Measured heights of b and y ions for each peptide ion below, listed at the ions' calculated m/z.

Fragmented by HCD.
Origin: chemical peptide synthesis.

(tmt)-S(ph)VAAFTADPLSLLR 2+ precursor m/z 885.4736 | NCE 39
175.119	140	y1
288.203	20	y2
397.169	80	b1
401.287	20	y3
488.319	30	y4
567.274	50	b3
638.311	30	b4
698.456	999	y6
785.380	20	b5
813.483	10	y7
884.520	10	y8
985.568	20	y9
1072.491	40	b8
1132.636	30	y10
1203.673	30	y11
1274.710	40	y12
1373.779	20	y13

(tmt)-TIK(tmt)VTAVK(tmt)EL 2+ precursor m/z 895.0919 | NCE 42
331.218	849	b1
444.302	529	b2
501.342	160	b5 2+
536.860	80	b6 2+
586.394	90	b7 2+
618.402	549	y3
673.445	120	y8 2+
717.471	240	y4
729.987	70	y9 2+
765.023	250	b8 2+
788.508	230	y5
801.560	999	b3
829.545	270	b9 2+
889.556	400	y6
900.628	460	b4
988.624	210	y7
1001.676	460	b5
1072.713	450	b6
1171.781	300	b7
1345.882	100	y8

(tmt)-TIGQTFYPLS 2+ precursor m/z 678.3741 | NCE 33
219.134	120	y2
316.187	999	y3
331.218	60	b1
444.302	100	b2
479.250	120	y4
501.323	60	b3
629.382	230	b4
730.430	509	b5
877.498	969	b6
1040.561	779	b7

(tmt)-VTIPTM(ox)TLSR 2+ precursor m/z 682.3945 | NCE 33
175.119	450	y1
262.151	50	y2
329.239	929	b1
375.235	90	y3
430.286	639	b2
476.283	80	y4
543.370	999	b3
640.423	10	b4
741.471	100	b5
821.419	300	y7
888.506	30	b6
934.503	60	y8
989.554	40	b7
1035.550	220	y9

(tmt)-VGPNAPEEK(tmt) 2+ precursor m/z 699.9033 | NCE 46
329.239	789	b1
366.210	30	y4 2+
376.276	579	y1
386.260	509	b2
483.313	20	b3
505.318	390	y2
597.356	639	b4
634.361	130	y3
668.393	220	b5
731.414	999	y4
802.451	210	y5
894.488	30	b7
916.494	50	y6
1013.547	60	y7
1023.531	30	b8
1070.568	110	y8

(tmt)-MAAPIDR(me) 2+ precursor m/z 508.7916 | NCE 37
189.135	999	y1
304.162	30	y2
361.211	190	b1
432.248	240	b2
503.285	659	b3
514.298	130	y4
585.336	110	y5
600.338	70	b4
656.373	270	y6
713.422	170	b5
828.449	420	b6

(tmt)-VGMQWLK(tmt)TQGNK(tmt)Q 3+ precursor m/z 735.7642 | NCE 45
147.076	70	y1
329.239	649	b1
386.260	919	b2
504.334	220	y2
517.301	719	b3
618.377	180	y3
631.385	40	y7 2+
645.359	999	b4
651.394	110	b7 2+
675.399	380	y4
687.927	60	y8 2+
701.918	30	b8 2+
765.947	30	b9 2+
803.457	539	y5
831.438	390	b5
851.479	50	b11 2+
904.505	290	y6
944.523	240	b6
1261.763	40	y7

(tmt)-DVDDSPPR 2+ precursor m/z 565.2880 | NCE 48
175.119	330	y1
272.172	150	y2
345.197	480	b1
369.224	250	y3
444.266	160	b2
456.257	999	y4
559.292	440	b3
571.283	120	y5
674.319	799	b4
686.310	20	y6
761.352	200	b5
785.379	80	y7

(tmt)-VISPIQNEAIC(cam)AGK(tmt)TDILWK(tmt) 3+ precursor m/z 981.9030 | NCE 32
329.239	278	b1
376.276	222	y1
442.323	222	b2
529.355	222	b3
562.355	111	y2
675.439	55	y3
739.492	55	b5
745.461	55	y9 2+
788.523	166	y4
825.476	111	y10 2+
917.537	111	y12 2+
970.556	111	b14 2+
982.058	999	y13 2+
1004.598	55	y6
1078.593	166	b16 2+
1191.677	111	b18 2+
1208.177	166	y17 2+
1251.693	111	y18 2+
1308.235	111	y19 2+

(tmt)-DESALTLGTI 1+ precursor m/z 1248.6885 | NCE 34
233.150	10	y2
345.197	270	b1
474.240	300	b2
561.272	430	b3
632.309	999	b4
745.393	889	b5
846.441	699	b6
959.525	230	b7
1016.546	220	b8
1117.594	80	b9

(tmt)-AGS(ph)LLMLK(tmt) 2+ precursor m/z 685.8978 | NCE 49
301.207	539	b1
358.229	430	b2
376.276	999	y1
489.360	390	y2
620.400	280	y3
733.484	120	y4
846.568	50	y5

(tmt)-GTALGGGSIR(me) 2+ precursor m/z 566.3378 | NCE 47
189.135	999	y1
287.192	150	b1
302.219	50	y2
388.239	240	b2
389.251	40	y3
459.276	360	b3
503.294	30	y5
560.315	60	y6
572.361	150	b4
629.382	80	b5
673.399	40	y7
686.403	100	b6
743.425	150	b7
744.436	110	y8
830.457	90	b8
845.484	40	y9